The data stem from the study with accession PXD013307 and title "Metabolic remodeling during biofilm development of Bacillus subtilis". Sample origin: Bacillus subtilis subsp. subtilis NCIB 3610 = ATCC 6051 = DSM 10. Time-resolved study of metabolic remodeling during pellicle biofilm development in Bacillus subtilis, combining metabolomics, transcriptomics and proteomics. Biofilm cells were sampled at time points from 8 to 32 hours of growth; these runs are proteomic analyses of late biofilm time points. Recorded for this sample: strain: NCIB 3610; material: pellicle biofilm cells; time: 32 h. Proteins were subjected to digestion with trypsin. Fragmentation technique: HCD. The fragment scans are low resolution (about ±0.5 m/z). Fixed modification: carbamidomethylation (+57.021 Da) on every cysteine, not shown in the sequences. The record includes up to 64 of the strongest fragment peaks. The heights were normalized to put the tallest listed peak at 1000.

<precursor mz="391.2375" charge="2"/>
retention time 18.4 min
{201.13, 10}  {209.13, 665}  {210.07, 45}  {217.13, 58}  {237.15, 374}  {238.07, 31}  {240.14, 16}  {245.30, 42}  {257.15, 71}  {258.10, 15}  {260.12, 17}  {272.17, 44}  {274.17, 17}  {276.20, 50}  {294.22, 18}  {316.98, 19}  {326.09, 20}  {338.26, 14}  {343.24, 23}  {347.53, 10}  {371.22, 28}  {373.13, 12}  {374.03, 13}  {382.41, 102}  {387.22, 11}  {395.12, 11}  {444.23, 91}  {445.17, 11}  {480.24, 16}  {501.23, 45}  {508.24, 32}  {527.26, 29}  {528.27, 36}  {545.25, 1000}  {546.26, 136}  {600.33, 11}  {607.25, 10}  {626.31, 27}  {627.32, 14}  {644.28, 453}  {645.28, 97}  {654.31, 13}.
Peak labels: 444.23 (y4), 545.25 (y5 +T), 644.28 (y6 +V), 237.15 (b2 +HV), 508.24 (b5 +TGI), 257.15 (y2-NH3), 527.26 (y5-H2O), 528.27 (y5-NH3), 626.31 (y6-H2O), 209.13 (a2), 382.41 (p-H2O²⁺), 445.17 (y4 iso1), 546.26 (y5 iso1), 645.28 (y6 iso1)
Likeliest peptide: HVTGIVR (confidence 99%)
Monoisotopic mass: 780.4606 Da; Explained intensity: 83%; Bonds covered: 4 of 6; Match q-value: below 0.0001; Source protein: Argininosuccinate synthase (argG, O34347); Residues: 334-340; Measured neutral mass: 780.460 Da; Stretches of unproven order: G4-I5, V6-R7